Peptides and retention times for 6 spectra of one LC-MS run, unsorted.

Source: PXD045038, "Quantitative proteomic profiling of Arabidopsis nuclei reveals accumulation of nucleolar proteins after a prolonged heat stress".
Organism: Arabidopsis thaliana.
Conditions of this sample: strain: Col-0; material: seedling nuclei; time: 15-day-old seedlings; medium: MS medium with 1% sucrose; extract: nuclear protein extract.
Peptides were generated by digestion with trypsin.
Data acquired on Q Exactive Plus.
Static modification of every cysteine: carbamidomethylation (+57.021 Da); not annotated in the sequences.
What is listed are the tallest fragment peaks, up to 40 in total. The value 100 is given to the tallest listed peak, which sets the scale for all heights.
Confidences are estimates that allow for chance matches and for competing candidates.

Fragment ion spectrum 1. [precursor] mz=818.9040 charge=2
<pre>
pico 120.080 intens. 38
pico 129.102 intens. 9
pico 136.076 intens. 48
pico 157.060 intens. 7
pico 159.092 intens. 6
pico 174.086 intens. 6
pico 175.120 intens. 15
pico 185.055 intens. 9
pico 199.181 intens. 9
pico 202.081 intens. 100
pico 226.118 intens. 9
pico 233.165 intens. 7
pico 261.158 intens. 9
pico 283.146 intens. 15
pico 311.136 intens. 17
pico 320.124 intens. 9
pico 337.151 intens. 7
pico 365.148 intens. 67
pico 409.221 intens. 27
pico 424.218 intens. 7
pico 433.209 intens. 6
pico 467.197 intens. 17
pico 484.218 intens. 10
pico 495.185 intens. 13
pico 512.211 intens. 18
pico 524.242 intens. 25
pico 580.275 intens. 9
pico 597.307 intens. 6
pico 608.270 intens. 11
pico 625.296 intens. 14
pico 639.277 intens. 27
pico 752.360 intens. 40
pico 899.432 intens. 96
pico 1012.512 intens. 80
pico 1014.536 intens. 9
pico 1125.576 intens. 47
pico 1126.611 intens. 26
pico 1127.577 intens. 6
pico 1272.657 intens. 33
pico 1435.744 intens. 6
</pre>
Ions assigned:
175.120 → y1
409.221 → y3
524.242 → y4
639.277 → y5
752.360 → y6
899.432 → y7
1012.512 → y8
1125.576 → y9
1272.657 → y10
1435.744 → y11
202.081 → b2
365.148 → b3
512.211 → b4
625.296 → b5
185.055 → b2-NH3
495.185 → b4-NH3
608.270 → b5-NH3
174.086 → a2
337.151 → a3
484.218 → a4
597.307 → a5
233.165 → internal FL-CO
261.158 → internal FL
120.080 → imm F
136.076 → imm Y
First choice: SNYFLLFIDDFSR
Posterior probability: 99%
Elution time: 73.5 minutes

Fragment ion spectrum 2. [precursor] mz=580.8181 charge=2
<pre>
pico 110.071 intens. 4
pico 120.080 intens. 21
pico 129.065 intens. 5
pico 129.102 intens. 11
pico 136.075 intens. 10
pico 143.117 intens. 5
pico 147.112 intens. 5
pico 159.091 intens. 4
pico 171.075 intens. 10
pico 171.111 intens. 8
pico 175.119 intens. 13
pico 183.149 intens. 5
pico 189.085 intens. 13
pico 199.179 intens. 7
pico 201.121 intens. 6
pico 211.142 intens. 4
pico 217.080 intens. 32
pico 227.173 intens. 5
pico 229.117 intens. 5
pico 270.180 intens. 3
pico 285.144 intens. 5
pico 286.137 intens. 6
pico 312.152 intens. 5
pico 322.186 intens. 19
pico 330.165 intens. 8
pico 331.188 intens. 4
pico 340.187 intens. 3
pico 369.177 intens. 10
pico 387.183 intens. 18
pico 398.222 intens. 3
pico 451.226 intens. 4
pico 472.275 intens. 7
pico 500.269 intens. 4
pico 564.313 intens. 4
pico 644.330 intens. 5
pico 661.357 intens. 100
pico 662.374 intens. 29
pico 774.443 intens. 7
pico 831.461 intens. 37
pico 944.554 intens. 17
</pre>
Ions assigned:
175.119 → y1
322.186 → y2
451.226 → y3
564.313 → y4
661.357 → y5
331.188 → y5²⁺
774.443 → y6
831.461 → y7
944.554 → y8
217.080 → b2
330.165 → b3
387.183 → b4
500.269 → b5
644.330 → y5-NH3
312.152 → b3-H2O
369.177 → b4-H2O
189.085 → a2
472.275 → a5
143.117 → internal LG-CO
171.111 → internal LG
183.149 → internal LP-CO
201.121 → internal DL-CO
211.142 → internal LP
229.117 → internal DL
286.137 → internal DLG
340.187 → internal PLE
120.080 → imm F
First choice: TDLGLPLEFR
Posterior probability: 99%
Elution time: 49.4 minutes

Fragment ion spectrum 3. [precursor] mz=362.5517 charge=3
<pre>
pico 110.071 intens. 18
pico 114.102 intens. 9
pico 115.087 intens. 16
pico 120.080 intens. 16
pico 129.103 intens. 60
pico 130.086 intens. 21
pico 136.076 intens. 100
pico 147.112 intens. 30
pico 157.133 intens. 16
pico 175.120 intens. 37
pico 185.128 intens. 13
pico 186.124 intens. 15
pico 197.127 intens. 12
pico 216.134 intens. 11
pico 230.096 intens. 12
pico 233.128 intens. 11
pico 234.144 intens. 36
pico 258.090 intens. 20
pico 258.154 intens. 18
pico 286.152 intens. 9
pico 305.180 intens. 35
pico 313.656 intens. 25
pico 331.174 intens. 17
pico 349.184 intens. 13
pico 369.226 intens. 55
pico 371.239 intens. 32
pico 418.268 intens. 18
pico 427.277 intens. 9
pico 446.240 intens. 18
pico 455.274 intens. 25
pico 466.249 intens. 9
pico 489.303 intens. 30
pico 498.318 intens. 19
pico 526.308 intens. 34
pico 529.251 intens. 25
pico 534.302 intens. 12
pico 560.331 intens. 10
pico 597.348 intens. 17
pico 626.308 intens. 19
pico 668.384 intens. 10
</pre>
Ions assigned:
147.112 → y1
234.144 → y2
305.180 → y3
418.268 → y4
489.303 → y5
560.331 → y6
455.274 → b4
526.308 → b5
597.348 → b6
668.384 → b7
129.103 → y1-H2O
130.086 → y1-NH3
216.134 → y2-H2O
427.277 → a4
498.318 → a5
First choice: LRGQAAALASK
Posterior probability: 99%
Elution time: 12.2 minutes

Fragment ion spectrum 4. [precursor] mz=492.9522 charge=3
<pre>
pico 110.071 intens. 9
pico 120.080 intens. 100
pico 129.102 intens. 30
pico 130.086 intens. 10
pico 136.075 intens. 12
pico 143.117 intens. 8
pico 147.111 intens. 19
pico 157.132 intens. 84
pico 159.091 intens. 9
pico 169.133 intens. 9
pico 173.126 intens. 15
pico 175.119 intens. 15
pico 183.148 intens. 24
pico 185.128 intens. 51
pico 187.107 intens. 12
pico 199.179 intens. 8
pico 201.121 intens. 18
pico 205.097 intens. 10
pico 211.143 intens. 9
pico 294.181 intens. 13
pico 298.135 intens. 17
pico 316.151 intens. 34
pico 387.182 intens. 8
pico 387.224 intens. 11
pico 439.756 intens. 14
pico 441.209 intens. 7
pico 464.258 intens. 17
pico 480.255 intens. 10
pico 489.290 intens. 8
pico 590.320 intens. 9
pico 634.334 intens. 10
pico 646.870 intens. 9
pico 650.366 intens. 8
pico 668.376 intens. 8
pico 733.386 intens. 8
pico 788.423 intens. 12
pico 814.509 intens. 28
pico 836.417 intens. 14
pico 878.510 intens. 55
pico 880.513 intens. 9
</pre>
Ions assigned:
147.111 → y1
294.181 → y2
441.209 → y3
668.376 → y5
878.510 → y7
439.756 → y7²⁺
489.290 → y8²⁺
590.320 → y10²⁺
646.870 → y11²⁺
185.128 → b2
129.102 → y1-H2O
130.086 → y1-NH3
814.509 → y7-CH4SO
157.132 → a2
173.126 → internal LS-CO
183.148 → internal PL-CO
201.121 → internal LS
211.143 → internal PL
298.135 → internal LSD-H2O
316.151 → internal LSD
387.182 → internal ALSD
120.080 → imm F
First choice: LALSDVPLKVM(+15.99)FK
Posterior probability: 99%
Elution time: 45.4 minutes

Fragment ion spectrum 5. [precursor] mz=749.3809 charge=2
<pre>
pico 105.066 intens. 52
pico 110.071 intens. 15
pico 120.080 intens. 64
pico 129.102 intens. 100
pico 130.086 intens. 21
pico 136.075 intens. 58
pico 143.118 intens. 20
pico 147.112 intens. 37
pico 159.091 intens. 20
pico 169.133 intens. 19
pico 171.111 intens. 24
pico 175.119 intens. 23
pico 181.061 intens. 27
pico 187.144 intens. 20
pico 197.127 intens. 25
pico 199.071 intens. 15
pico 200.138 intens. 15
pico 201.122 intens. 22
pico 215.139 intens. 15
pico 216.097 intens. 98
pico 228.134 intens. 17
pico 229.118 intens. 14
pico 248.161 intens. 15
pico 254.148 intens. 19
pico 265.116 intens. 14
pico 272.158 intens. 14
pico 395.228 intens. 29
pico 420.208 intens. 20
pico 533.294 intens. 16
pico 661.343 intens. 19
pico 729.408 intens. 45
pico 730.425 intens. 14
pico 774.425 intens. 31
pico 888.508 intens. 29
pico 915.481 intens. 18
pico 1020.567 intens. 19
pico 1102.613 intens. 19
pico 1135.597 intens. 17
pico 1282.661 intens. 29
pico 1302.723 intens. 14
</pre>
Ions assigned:
147.112 → y1
248.161 → y2
395.228 → y3
1020.567 → y9
1135.597 → y10
1282.661 → y11
216.097 → b2
129.102 → y1-H2O
130.086 → y1-NH3
199.071 → b2-NH3
120.080 → imm F
First choice: SQFDGDLNLIFTK
Posterior probability: 99%
Elution time: 51.1 minutes

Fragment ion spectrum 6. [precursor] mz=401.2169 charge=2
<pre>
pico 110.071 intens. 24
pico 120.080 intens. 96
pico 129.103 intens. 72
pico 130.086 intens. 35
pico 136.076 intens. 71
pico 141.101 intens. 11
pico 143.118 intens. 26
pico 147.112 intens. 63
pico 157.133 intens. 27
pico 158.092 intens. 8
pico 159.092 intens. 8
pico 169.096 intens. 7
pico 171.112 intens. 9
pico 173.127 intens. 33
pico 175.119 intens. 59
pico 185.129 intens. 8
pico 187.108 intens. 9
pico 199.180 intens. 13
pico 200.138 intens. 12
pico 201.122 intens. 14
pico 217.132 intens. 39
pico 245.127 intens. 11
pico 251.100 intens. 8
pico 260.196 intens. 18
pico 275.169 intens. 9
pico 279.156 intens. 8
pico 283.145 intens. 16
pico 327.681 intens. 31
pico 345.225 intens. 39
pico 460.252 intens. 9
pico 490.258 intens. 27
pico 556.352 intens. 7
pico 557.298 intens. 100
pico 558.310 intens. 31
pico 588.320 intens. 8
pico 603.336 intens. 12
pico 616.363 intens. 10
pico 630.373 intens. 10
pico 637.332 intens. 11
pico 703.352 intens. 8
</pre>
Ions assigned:
175.119 → y1
345.225 → y3
460.252 → y4
279.156 → y5²⁺
327.681 → y6²⁺
245.127 → b2
158.092 → y1-NH3
637.332 → y6-NH3
217.132 → a2
143.118 → internal GI-CO
171.112 → internal GI
120.080 → imm F
First choice: FPPDGIR
Posterior probability: 99%
Elution time: 21.4 minutes